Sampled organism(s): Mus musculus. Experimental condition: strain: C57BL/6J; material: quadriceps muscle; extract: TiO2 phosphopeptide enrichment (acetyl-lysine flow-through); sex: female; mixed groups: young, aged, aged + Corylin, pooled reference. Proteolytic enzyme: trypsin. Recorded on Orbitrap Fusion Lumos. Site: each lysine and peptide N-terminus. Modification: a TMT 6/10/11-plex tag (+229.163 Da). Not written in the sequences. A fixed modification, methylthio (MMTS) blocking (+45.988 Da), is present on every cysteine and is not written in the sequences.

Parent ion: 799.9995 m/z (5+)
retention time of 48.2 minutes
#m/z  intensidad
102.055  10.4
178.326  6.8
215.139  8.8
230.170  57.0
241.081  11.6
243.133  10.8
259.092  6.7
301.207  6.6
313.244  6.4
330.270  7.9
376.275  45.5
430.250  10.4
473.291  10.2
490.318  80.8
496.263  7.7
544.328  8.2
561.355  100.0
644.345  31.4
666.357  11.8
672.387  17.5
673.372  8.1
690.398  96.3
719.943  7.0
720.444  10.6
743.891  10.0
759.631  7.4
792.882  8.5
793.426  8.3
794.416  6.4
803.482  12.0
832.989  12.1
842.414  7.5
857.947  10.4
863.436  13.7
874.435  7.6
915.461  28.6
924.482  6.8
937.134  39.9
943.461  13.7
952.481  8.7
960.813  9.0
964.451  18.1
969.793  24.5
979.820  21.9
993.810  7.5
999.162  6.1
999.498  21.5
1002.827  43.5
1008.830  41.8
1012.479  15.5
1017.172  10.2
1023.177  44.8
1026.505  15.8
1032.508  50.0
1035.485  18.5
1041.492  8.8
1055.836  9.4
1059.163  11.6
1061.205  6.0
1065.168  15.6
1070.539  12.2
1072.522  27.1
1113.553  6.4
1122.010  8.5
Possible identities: {"AEVDTES(ph)GEKVEDQGEPRPSLDAGSAIEANK": 0.80, "AEVDT(ph)ESGEKVEDQGEPRPSLDAGSAIEANK": 0.20}
Source protein: Isoform 2 of Sarcalumenin (Srl, Q7TQ48-1)
Taxon: Mus musculus
Ions assigned under the best match:
- y(1), 376.275
- y(2), 490.318
- y(3), 561.355
- y(4), 690.398
- y(5), 803.482
- b(1), 301.207
- b(2), 430.250
- b(4), 644.345
- b(6), 874.435
- b(10)++, 792.882
- b(11)++, 842.414
- b(13)++, 964.451
- b(22)+++, 969.793
- b(24)+++, 1012.479
- b(25)+++, 1041.492
- b(26)+++, 1065.168
- y(2)-NH3, 473.291
- y(3)-NH3, 544.328
- y(4)-H2O, 672.387
- y(4)-NH3, 673.372
- b(7)-H3PO4, 943.461
- b(10)-H3PO4++, 743.891
- b(11)-H3PO4++, 793.426
- b(12)-H3PO4++, 857.947
- b(13)-H3PO4++, 915.461
- b(16)-H3PO4++, 1072.522
- int(IE-CO), 215.139
- int(IE), 243.133
- int(PRPSLD), 666.357
- immonium E, 102.055
- whole tag, 230.170